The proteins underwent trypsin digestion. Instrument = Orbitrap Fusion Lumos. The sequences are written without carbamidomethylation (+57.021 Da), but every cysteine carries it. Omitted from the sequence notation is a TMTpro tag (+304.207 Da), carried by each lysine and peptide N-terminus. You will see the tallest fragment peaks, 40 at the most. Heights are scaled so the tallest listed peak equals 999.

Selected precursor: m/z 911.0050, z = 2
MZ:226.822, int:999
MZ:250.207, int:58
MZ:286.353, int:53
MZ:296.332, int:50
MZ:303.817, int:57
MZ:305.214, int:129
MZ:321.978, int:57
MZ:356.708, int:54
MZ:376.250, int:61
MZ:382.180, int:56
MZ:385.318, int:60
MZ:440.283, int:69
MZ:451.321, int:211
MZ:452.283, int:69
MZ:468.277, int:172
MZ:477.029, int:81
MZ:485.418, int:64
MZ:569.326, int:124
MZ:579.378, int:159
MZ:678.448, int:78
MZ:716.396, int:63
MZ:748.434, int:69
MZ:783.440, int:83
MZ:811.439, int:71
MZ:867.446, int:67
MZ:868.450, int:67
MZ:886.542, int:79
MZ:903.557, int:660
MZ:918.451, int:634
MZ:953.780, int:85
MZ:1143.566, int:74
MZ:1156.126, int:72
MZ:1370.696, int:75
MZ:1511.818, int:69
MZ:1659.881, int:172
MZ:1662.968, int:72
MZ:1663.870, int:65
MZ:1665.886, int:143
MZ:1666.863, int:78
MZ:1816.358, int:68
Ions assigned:
ion	m/z
y1	451.321
y2	579.378
y3	678.448
y5	903.557
y5^2+	452.283
b1	468.277
b2	569.326
b3	716.396
b5	918.451
b7	1143.566
b9	1370.696
y5-NH3	886.542
a1	440.283
whole tag	305.214
Candidate: YTFSDPQVQK (confidence 0.99)
Elemental formula: C71[13C]14H131N15[15N]4O24
Monoisotopic mass: 1819.9965 Da
Share of listed intensity explained: 48%
Backbone bonds with an ion: 7 of 9
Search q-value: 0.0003
Precursor neutral mass: 1819.995 Da
Residues the ladder does not order: S4-D5, P6-Q7